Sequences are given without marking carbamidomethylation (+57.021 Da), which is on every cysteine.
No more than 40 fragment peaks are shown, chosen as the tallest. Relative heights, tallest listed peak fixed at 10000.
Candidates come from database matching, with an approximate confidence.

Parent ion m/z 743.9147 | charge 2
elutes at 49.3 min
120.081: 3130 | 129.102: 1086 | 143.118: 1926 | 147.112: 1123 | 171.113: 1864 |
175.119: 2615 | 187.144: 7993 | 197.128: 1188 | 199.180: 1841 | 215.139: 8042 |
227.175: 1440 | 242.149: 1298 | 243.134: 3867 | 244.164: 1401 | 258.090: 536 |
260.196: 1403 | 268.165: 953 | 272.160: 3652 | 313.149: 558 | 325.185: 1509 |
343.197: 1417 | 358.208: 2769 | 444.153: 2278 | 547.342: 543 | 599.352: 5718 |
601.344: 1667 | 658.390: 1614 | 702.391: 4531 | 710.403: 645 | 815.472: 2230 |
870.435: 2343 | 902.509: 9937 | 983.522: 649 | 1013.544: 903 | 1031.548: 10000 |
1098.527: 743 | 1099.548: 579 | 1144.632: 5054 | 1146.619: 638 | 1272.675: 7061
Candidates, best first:
  TLGALESLTQNLAR [0.99]
PTMs: none
Formula: C63H111N19O22
Calculated monoisotopic mass: 1485.8151 Da
Matched intensity: 65%
Backbone bonds with an ion: 9 of 13
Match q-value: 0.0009
Observed mass: 1485.815 Da
Fragment annotation: y9 1031.548 | y8 902.509 | b2 215.139 | a2 187.144 | y10 1144.632 | y6 702.391 | int. LE 243.134 | b3 272.160 | y1 175.119 | y7 815.472 | int. LG-28 143.118 | int. LG 171.113 | y5 601.344 | b4-18 325.185 | b4 343.197 | a3 244.164 | int. LGA 242.149 | b2-18 197.128 | y9-18 1013.544

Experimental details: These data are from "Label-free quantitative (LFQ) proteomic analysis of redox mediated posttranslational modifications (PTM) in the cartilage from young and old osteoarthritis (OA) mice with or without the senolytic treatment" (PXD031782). The material is from Mus musculus. Recorded for this sample: strain: C57BL/6; material: knee joint cartilage; health: osteoarthritis (anterior cruciate ligament transection). The peptides result from digestion with trypsin. Acquisition instrument: Q Exactive HF.